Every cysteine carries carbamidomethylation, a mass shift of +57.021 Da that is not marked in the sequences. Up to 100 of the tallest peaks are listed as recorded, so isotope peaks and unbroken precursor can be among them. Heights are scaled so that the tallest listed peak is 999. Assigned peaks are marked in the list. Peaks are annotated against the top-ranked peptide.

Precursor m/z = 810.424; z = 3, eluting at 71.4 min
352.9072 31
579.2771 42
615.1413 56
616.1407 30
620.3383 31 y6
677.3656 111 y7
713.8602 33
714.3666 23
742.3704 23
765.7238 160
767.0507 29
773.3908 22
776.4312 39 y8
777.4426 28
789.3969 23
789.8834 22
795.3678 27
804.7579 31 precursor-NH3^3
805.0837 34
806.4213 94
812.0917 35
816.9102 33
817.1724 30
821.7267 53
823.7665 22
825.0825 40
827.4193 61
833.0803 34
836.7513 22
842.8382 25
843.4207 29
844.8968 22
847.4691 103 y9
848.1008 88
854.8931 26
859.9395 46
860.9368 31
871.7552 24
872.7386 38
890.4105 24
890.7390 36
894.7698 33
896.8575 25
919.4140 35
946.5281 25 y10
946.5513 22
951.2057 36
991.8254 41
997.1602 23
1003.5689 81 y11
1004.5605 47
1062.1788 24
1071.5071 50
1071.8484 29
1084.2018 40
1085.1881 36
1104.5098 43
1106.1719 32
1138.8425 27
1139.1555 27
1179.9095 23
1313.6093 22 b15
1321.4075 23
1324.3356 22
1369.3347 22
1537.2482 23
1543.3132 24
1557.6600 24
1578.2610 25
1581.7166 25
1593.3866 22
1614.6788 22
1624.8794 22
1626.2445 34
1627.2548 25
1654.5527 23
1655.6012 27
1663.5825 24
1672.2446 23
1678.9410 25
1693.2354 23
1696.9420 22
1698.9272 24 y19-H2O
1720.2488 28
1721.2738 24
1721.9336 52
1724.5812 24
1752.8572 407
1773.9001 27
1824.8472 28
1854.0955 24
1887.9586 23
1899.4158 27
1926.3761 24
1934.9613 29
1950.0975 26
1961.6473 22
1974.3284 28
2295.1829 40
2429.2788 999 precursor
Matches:
* GVPGVESSTGSLGQGLGVAVGMAIASK: 0.90
Formula: C103H177N29O36S
Calculated monoisotopic mass: 2428.2632 Da
Share of listed intensity explained: 31%
Bonds covered: 7 of 26
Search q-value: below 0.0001
Observed mass: 2428.250 Da
Stretches of unproven order: G1-G15, M22-K27

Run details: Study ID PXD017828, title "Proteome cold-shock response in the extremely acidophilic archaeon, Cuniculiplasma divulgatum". The sample analysed here came from Cuniculiplasma divulgatum. The study asks how the acidophilic archaeon Cuniculiplasma divulgatum responds to a short cold shock. Triplicate exponential cultures grown at 37 °C were split; one half was placed at 0 °C for 3 h while the other half stayed at 37 °C, and intracellular proteomes were compared by label-free quantification. Recorded for this sample: strain: S5 (JCM 30642T); material: cells; medium: modified DSMZ medium 88. The digest was prepared with trypsin.